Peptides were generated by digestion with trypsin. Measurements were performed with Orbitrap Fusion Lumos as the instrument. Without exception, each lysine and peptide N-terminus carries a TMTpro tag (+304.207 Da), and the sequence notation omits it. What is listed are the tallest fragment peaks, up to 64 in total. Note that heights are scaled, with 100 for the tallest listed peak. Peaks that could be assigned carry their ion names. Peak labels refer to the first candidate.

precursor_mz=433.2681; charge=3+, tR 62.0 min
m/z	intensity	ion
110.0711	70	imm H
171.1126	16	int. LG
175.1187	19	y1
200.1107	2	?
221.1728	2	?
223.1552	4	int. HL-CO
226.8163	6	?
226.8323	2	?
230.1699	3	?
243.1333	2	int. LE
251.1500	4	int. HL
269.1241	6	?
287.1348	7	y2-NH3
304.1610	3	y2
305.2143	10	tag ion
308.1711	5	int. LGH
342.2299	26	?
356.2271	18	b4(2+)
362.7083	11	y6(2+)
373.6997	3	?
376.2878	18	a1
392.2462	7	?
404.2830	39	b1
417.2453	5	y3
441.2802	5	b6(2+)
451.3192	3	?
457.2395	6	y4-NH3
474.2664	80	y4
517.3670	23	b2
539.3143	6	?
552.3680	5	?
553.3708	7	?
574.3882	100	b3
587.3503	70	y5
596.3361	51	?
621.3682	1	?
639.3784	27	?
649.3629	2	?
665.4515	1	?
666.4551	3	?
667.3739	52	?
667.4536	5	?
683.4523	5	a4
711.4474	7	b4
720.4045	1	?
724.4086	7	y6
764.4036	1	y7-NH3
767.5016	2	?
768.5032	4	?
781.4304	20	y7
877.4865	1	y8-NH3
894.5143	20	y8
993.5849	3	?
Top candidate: VLGHLGLER
Probability: 0.99
PTMs: only the fixed ones | Calculated monoisotopic mass: 1296.7839 Da | Backbone bonds with an ion: 8 of 8 | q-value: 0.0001 | Neutral mass: 1296.782 Da